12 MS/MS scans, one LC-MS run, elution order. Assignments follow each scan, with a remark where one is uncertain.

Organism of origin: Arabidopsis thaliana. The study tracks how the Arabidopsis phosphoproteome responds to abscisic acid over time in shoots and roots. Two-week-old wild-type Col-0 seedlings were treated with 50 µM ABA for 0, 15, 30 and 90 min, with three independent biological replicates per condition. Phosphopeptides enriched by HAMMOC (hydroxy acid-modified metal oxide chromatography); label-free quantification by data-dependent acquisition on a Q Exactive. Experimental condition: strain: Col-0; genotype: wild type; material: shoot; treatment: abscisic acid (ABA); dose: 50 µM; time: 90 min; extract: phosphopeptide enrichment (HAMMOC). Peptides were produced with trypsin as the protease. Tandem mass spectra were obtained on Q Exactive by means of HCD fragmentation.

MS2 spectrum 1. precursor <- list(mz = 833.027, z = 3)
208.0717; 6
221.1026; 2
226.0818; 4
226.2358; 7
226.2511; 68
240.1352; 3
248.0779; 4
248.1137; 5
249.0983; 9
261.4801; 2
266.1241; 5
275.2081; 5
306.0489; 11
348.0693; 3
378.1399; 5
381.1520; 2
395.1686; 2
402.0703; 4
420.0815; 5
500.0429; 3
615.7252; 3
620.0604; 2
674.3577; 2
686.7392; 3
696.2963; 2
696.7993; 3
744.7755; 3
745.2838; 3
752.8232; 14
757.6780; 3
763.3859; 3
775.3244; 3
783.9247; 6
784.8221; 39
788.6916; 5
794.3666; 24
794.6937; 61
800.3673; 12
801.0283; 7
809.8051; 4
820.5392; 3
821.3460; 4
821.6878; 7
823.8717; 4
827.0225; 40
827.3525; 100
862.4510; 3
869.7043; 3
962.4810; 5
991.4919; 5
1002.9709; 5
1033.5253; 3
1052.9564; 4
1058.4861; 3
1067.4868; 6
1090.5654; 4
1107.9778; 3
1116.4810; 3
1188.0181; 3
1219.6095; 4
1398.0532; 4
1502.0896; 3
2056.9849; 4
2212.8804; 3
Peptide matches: {"QHEGES(ph)ETGDKEVEVTEEEKK": "65%", "QHEGESET(ph)GDKEVEVTEEEKK": "25%"}
Ion assignments under the best match: prec-17^3 at 827.35; prec-18^3 at 827.02; prec-98^3 at 800.37; b2-17 at 249.10; y19-98^2 at 1067.49; y18-98^2 at 1002.97; b2-18 at 248.11; y8 at 991.49; b2 at 266.12; y2 at 275.21; b3-17 at 378.14; y9 at 1090.57; y10 at 1219.61; b14-17^2 at 809.81; b13-17^2 at 745.28; y7 at 862.45; y19-17^2 at 1107.98; y6 at 763.39; y19^2 at 1116.48; b3 at 395.17; y11^2 at 674.36

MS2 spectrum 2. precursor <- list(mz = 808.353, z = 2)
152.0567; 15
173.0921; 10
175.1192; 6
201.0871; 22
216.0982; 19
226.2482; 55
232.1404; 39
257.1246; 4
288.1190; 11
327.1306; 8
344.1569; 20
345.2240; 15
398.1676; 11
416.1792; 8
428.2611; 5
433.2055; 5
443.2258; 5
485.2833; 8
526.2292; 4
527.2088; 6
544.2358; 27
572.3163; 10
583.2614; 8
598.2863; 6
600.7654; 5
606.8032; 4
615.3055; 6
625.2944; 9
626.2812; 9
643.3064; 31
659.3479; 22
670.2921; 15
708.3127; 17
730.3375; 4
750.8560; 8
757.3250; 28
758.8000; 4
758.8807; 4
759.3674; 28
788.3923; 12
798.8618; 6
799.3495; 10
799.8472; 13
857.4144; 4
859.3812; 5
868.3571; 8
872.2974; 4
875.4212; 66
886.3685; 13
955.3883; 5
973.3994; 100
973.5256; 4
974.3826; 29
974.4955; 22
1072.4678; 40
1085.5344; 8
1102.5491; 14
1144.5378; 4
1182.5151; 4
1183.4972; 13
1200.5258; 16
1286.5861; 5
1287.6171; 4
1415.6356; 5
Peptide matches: {"AESQQVSESSGT(ph)IGR": "98%"}
Intensity explained: 81%
Bonds covered: 12 of 14
Stretches of unproven order: A1-E2, G11-T12
Ion assignments: y9 at 973.40; y9-98 at 875.42; y10 at 1072.47; y2 at 232.14; b6 at 643.31; y7 at 757.33; prec-98^2 at 759.37; b5 at 544.24; y7-98 at 659.35; b2 at 201.09; y10-98 at 974.50; SQQ internal at 344.16; SQ internal at 216.10; y13^2 at 708.31; y11 at 1200.53; y6 at 670.29; y3 at 345.22; y11-98 at 1102.55; prec-18^2 13C at 799.85; y11-17 at 1183.50; y8 at 886.37; y8-98 at 788.39; b3 at 288.12; b4-18 at 398.17; prec-18^2 at 799.35; a2 at 173.09; y6-98 at 572.32; b6-18 at 625.29; b6-17 at 626.28; b4 at 416.18; y8-18 at 868.36; y5-98 at 485.28; y5 at 583.26; b5-17 at 527.21; y1 at 175.12; a6 at 615.31; y4-98 at 428.26; b8 at 859.38; b13-98 at 1286.59; y9-18 at 955.39; SQQV internal at 443.23; y11^2 at 600.77; QQ internal at 257.12; y11-18 at 1182.52; b7 at 730.34

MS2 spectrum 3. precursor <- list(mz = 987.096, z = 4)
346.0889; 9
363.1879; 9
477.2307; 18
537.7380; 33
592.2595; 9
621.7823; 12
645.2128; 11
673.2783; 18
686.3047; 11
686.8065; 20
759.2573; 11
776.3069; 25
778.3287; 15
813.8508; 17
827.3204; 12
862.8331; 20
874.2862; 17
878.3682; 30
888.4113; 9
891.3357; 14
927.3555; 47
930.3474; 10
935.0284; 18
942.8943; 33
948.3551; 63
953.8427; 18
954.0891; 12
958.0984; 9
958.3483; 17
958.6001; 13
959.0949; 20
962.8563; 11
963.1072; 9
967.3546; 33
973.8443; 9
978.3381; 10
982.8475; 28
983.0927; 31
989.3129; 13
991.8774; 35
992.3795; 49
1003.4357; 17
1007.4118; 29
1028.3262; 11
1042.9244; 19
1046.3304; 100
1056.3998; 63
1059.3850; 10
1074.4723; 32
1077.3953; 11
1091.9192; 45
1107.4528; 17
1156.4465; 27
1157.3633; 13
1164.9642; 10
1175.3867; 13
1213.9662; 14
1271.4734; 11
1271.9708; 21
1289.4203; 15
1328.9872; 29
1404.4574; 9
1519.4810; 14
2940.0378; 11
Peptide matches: {"REEEESKDAPAES(ph)DAEEEAEDDDNEGDDS(ph)DNESK": "99%"}
Intensity explained: 86%
Bonds covered: 24 of 33
Stretches of unproven order: R1-E5, S6-K7, P10-A11, S13-D14, E32-K34
Ion assignments: y9 at 1046.33; b18^2 at 1056.40; y9-98 at 948.36; b17^2 13C at 992.38; b16^2 at 927.36; b19^2 at 1091.92; b17^2 at 991.88; b9^2 at 537.74; b25^3 at 967.35; b17-98^2 at 942.89; b9 at 1074.47; prec-17^4 13C at 983.09; b16-98^2 at 878.37; b23^2 at 1328.99; b18-98^2 at 1007.41; prec-17^4 at 982.85; b20^2 at 1156.45; y7-98 at 776.31; b22^2 13C at 1271.97; b15^2 at 862.83; b19-98^2 at 1042.92; b5 at 673.28; y4 at 477.23; b15-98^2 at 813.85; b8 at 1003.44; y7 at 874.29; b20-98^2 at 1107.45; b14-98^2 at 778.33; y11 at 1289.42; y13 at 1519.48; y8-98 at 891.34; b21^2 at 1213.97; y10 at 1175.39; y10-18 at 1157.36; y8 at 989.31; b11^2 at 621.78; b14^2 at 827.32; y11^2 at 645.21; b22^2 at 1271.47; b12^2 at 686.30; y9-18 at 1028.33; y6 at 759.26; b26-17 at 2940.04; y10-98 at 1077.40; b21-98^2 at 1164.96; y3 at 363.19; b7 at 888.41; DDD internal at 346.09; y5 at 592.26; y12 at 1404.46

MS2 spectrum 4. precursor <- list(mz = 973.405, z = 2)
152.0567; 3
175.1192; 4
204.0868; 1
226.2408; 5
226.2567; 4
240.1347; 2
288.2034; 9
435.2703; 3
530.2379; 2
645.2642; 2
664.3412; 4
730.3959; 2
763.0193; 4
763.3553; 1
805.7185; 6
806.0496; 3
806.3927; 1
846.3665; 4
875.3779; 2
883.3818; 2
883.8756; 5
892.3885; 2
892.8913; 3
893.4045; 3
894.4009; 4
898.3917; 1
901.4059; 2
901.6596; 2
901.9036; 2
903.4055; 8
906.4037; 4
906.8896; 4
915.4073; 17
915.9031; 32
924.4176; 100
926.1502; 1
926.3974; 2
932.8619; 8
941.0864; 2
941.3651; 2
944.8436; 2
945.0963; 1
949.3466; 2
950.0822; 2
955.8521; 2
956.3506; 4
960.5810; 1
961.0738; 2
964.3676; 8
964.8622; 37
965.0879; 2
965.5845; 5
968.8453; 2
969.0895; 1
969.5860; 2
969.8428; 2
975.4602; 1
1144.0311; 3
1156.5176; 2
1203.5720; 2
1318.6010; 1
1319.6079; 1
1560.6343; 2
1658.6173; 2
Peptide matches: {"(ac)-S(ph)FRDDNTEEGRNDLR": "90%"}
Intensity explained: 35%
Bonds covered: 5 of 14
Stretches of unproven order: S1-D4, N6-E9, G10-D13
Ion assignments: prec-98^2 at 924.42; y2 at 288.20; y1 at 175.12; b13-98 at 1560.63; b4-98 at 530.24; b5-98 at 645.26; b13 at 1658.62; y10 at 1203.57; y6 at 730.40; y11 13C at 1319.61; y11 at 1318.60

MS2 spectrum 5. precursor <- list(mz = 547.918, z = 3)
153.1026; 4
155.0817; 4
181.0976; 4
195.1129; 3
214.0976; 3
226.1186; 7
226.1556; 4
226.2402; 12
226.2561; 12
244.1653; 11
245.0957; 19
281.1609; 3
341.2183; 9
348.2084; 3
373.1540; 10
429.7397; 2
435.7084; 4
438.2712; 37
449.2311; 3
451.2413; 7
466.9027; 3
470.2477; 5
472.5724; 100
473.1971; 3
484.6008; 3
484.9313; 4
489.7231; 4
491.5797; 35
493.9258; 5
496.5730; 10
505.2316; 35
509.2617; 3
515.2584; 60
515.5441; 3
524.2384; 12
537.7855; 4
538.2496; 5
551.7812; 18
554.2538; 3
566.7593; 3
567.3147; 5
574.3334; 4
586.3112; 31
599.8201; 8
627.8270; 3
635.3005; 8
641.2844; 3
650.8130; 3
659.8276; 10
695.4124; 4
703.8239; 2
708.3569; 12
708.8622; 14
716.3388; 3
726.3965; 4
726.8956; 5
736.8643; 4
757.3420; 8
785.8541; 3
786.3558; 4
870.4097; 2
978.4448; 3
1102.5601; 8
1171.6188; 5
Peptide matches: {"AGPM(ox)PS(ph)FYKEPPPK": "99%"}
Intensity explained: 48%
Bonds covered: 10 of 13
Stretches of unproven order: P5-F7, P13-K14
Ion assignments: prec-98^3 at 515.26; y4 at 438.27; y12^3 at 505.23; y10-98^2 at 586.31; y12-98^2 13C at 708.86; y13^3 at 524.24; y12-98^2 at 708.36; y2 at 244.17; y11-98^2 at 659.83; b4 at 373.15; y3 at 341.22; y10^2 at 635.30; y12^2 at 757.34; b3 at 226.12; y10-98 at 1171.62; y5 at 567.31; y2-18 at 226.16; y6 at 695.41; y9-98^2 at 537.79; y13^2 13C at 786.36; y13-98^2 at 736.86; y13^2 at 785.85; y6^2 at 348.21; y7^2 at 429.74

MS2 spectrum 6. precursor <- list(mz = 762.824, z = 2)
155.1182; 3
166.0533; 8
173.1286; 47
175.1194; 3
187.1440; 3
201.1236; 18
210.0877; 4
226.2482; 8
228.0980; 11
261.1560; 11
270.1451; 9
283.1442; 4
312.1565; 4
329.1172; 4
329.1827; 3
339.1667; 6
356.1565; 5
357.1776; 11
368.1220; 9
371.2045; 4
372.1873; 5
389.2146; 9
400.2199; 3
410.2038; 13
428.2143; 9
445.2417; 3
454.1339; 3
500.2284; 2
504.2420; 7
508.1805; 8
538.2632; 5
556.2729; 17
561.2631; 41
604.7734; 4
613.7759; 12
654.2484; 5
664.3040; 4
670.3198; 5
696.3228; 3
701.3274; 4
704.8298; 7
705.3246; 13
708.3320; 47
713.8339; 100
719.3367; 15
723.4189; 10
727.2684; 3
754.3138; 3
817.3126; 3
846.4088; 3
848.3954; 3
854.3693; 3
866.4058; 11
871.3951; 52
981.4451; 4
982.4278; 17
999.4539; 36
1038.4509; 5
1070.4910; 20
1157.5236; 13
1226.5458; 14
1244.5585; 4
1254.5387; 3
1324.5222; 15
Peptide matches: {"SIS(ph)SAQYFGDQNK": "99%"}
Intensity explained: 80%
Bonds covered: 10 of 12
Stretches of unproven order: S1-I2, N12-K13
Ion assignments: prec-98^2 at 713.83; y7 at 871.40; y6 at 708.33; a2 at 173.13; y5 at 561.26; y8 at 999.45; y9 at 1070.49; b2 at 201.12; y8-17 at 982.43; b6-98 at 556.27; y11 at 1324.52; b7-98 at 719.34; y11-98 at 1226.55; y10 at 1157.52; y11-98^2 at 613.78; b4-98 at 357.18; y2 at 261.16; b8-98 at 866.41; b5-98 at 428.21; y3 at 389.21; b3 at 368.12; b3-98 at 270.15; b5-18 at 508.18; y4 at 504.24; y3-17 at 372.19; b6 at 654.25; y12-98^2 at 670.32; b10-98 at 1038.45; y8-18 at 981.45; y3-18 at 371.20; y7-17 at 854.37; prec-17^2 at 754.31; S(ph)SAQ internal at 454.13; b7 at 817.31; y8^2 at 500.23

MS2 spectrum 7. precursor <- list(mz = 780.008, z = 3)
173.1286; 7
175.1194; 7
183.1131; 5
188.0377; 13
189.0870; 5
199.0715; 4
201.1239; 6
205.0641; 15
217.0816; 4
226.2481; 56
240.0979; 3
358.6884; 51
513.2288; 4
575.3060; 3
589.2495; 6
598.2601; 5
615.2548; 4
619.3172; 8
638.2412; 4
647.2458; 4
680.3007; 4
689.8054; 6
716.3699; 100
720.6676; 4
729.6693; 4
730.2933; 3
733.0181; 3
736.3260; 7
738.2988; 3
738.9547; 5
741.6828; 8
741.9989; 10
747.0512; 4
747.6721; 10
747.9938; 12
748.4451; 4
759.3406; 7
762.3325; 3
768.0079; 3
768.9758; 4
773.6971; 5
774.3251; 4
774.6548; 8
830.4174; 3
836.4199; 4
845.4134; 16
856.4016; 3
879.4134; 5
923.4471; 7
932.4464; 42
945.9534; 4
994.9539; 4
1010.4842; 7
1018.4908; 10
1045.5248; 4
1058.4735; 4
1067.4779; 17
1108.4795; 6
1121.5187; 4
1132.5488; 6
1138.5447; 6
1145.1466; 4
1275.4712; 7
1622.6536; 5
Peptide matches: {"GM(ox)FDDTRSS(ph)ISISEPGSQTAR": "45%", "GM(ox)FDDTRS(ph)SISISEPGSQTAR": "30%", "GM(ox)FDDT(ph)RSSISISEPGSQTAR": "10%"}
Ion assignments under the best match: y7 at 716.37; y7^2 at 358.69; y9 at 932.45; y19^2 at 1067.48; y8 at 845.41; b2 at 205.06; y19-98^2 at 1018.49; prec-17^3 13C at 774.65; y6 at 619.32; y1 at 175.12; IS-28 internal at 173.13; b11-18 at 1275.47; b10-98 at 1108.48; IS internal at 201.12; b11-98^2 at 598.26; IS-18 internal at 183.11; b14 at 1622.65; DT-28 internal at 189.09; DT-18 internal at 199.07; DT internal at 217.08; b11-18^2 at 638.24; prec-17^3 at 774.33; y10 at 1045.52; b11^2 at 647.25; y19-18^2 at 1058.47; b13-18^2 at 738.30

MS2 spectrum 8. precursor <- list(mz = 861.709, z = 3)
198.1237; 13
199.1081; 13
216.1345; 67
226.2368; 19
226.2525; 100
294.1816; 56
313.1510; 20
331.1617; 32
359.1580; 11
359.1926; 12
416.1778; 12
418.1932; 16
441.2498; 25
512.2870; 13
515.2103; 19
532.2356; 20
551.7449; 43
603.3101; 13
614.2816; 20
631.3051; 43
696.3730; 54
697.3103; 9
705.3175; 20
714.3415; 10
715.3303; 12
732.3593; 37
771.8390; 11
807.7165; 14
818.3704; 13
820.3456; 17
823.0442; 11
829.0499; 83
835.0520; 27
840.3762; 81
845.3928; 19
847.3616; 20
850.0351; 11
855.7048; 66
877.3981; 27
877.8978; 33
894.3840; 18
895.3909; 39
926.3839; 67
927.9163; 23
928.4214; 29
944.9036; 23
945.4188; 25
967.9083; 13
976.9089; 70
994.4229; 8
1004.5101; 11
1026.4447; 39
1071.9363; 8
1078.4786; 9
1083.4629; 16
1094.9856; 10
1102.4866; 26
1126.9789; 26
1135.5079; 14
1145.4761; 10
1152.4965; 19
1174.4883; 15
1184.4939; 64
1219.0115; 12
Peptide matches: {"SKDSNVTPDDDVSGM(ox)RS(ph)PSAFFK": "85%", "SKDSNVTPDDDVS(ph)GM(ox)RSPSAFFK": "10%"}
Intensity explained: 78%
Bonds covered: 13 of 22
Stretches of unproven order: S1-K2, P8-D9, V12-S17, P18-S19
Ion assignments under the best match: prec-98^3 at 829.05; prec-64^3 at 840.38; y17^2 at 976.91; b2 at 216.13; y16^2 at 926.38; prec-18^3 at 855.70; y21^2 at 1184.49; y2 at 294.18; y6 at 696.37; b6 at 631.31; b17-98^2 at 895.39; y18^2 at 1026.44; b7 at 732.36; y16-98^2 13C at 877.90; b3 at 331.16; y17-98^2 13C at 928.42; y16-98^2 at 877.40; y20^2 at 1126.98; y3 at 441.25; y17-64^2 at 944.90; y17-98^2 at 927.92; b5 at 532.24; y12^2 at 705.32; b6-17 at 614.28; b3-18 at 313.15; y21-64^2 at 1152.50; b5-17 at 515.21; y16-64^2 at 894.38; y14^2 at 820.35; y19^2 at 1083.46; b4 at 418.19; b11 at 1174.49; y21-98^2 at 1135.51; b2-17 at 199.11; y17-18^2 at 967.91; b2-18 at 198.12; a6 at 603.31; y4 at 512.29; b22^2 at 1219.01; b7-17 at 715.33; DSNV internal at 416.18; DVSG internal at 359.16; b7-18 at 714.34; b21^2 at 1145.48; y20-64^2 at 1094.99; b20^2 at 1071.94

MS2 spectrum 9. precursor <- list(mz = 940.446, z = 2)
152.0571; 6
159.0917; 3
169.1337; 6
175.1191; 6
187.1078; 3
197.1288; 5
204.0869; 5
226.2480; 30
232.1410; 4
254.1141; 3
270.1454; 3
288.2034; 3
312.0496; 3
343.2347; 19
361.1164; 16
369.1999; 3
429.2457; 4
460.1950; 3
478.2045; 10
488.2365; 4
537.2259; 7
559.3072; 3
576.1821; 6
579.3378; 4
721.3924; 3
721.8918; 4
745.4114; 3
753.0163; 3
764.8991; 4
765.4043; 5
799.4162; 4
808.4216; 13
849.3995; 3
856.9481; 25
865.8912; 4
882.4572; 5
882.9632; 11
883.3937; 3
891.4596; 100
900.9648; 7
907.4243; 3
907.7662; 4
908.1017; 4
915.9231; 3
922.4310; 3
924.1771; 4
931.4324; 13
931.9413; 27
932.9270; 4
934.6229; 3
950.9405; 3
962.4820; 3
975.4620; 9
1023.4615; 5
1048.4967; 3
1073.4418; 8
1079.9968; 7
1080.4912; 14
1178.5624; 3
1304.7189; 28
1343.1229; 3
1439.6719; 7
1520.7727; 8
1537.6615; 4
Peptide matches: {"S(ph)PSSHPYLSVSVTDPVK": "99%"}
Intensity explained: 54%
Bonds covered: 8 of 16
Stretches of unproven order: P6-V10, S11-V12, T13-D14, P15-K17
Ion assignments: prec-98^2 at 891.46; y12 at 1304.72; prec-17^2 at 931.94; y16^2 at 856.95; y3 at 343.23; y15^2 at 808.42; b5-98 at 478.20; b14-98 at 1439.67; PV-28 internal at 169.13; b5 at 576.18; PV internal at 197.13; y14^2 13C at 765.40; y15-18^2 at 799.42; y14^2 at 764.90; y13^2 13C at 721.89; b14 at 1537.66; y13^2 at 721.39; SV internal at 187.11; y5 at 559.31; b3-98 at 254.11; y7 at 745.41

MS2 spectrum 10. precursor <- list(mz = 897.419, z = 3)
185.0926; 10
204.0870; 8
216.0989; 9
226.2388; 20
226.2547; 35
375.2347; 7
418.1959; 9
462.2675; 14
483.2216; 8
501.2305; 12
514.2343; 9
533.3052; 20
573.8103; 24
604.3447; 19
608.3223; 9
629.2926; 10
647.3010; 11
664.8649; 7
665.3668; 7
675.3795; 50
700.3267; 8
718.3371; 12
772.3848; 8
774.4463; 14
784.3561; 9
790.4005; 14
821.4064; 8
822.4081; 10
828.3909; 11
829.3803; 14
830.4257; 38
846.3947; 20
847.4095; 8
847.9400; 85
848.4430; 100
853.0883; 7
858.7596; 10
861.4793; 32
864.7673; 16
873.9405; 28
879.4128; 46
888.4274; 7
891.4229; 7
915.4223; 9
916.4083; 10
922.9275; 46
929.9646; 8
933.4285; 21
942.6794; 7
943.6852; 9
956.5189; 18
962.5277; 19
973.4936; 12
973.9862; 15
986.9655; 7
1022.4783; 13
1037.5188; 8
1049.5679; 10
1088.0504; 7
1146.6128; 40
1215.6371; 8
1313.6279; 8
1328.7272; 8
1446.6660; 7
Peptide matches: {"TTNTTQAQSPSM(ox)LS(ph)PSTSVAAASSLR": "99%"}
Intensity explained: 61%
Bonds covered: 15 of 25
Stretches of unproven order: T1-T4, T5-Q6, P10-S14, S24-R26
Ion assignments: y7 at 675.38; y18^2 at 922.93; y17^2 at 879.41; y12 at 1146.61; y17-98^2 at 830.43; y9 at 861.48; y18-98^2 at 873.94; y12^2 at 573.81; b9 at 933.43; y5 at 533.31; b8 at 846.39; y10 at 962.53; y6 at 604.34; y4 at 462.27; y8 at 774.45; y20^2 at 1022.48; b7 at 718.34; b5-18 at 501.23; y20-98^2 at 973.49; b6 at 647.30; b8-18 at 828.39; b2-18 at 185.09; b9-17 at 916.41; b6-18 at 629.29; y11 at 1049.57; b4 at 418.20; TN internal at 216.10; b9-18 at 915.42; y13-98^2 at 608.32; y13-98 at 1215.64; y14-98 at 1328.73; b13-64 at 1313.63; b7-18 at 700.33; y17-64^2 at 847.41; y21-98^2 at 1037.52; y14-98^2 13C at 665.37; y3 at 375.23; b14-98 at 1446.67; y22-98^2 at 1088.05; y19^2 at 986.97; y14-98^2 at 664.86

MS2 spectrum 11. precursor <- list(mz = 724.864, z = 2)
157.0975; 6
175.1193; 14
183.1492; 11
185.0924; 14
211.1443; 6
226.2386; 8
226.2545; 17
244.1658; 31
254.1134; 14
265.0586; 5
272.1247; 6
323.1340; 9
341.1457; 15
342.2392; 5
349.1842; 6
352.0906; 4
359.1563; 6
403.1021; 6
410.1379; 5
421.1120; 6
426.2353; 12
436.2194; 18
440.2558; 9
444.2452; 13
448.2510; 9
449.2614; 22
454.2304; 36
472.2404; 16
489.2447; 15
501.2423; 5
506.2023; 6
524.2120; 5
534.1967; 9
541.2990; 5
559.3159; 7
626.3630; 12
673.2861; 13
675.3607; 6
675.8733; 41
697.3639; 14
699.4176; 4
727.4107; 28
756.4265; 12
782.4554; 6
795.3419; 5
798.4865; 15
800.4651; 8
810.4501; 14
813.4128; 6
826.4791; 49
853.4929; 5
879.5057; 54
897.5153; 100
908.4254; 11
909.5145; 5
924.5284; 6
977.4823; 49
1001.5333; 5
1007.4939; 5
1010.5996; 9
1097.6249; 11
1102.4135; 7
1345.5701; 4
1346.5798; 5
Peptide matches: {"S(ph)PSSLPPSLSLQR": "35%", "SPS(ph)SLPPSLSLQR": "30%", "SPSSLPPSLS(ph)LQR": "20%", "SPSSLPPS(ph)LSLQR": "15%"}
Ion assignments under the best match: y8 at 897.52; y8-18 at 879.51; prec-98^2 at 675.87; b5-98 at 454.23; y8^2 at 449.26; b4-98 at 341.15; b3-98 at 254.11; y1 at 175.12; PS internal at 185.09; LP-28 internal at 183.15; y10 at 1097.62; y9 at 1010.60; b5-18 at 534.20; y8-18^2 at 440.26; y7 at 800.47; LP internal at 211.14; b4-18 at 421.11; PS-28 internal at 157.10; PSS internal at 272.12; y7-18 at 782.46; b2 at 265.06; b3 at 352.09

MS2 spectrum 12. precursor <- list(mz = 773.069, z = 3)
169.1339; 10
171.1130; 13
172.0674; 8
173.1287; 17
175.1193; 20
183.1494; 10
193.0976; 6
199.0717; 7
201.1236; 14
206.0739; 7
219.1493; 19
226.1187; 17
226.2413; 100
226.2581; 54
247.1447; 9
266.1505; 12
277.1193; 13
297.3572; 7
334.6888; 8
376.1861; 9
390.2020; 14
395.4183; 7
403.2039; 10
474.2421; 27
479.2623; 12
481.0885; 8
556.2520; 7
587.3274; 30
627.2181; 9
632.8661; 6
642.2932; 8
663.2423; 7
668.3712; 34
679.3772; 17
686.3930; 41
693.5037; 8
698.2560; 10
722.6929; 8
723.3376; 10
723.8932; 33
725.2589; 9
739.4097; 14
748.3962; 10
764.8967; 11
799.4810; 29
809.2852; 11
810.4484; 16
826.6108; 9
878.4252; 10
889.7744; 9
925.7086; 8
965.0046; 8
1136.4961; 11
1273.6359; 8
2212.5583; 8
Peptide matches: {"FELPENFGDSPVSVIVLANNR": "90%"}
Intensity explained: 23%
Bonds covered: 9 of 20
Stretches of unproven order: F1-E2, P4-S10, P11-V14
Ion assignments: y6 at 686.39; y5 at 587.33; y7 at 799.48; y4 at 474.24; y1 at 175.12; b3 at 390.20; b2 at 277.12; b10 at 1136.50; y3 at 403.20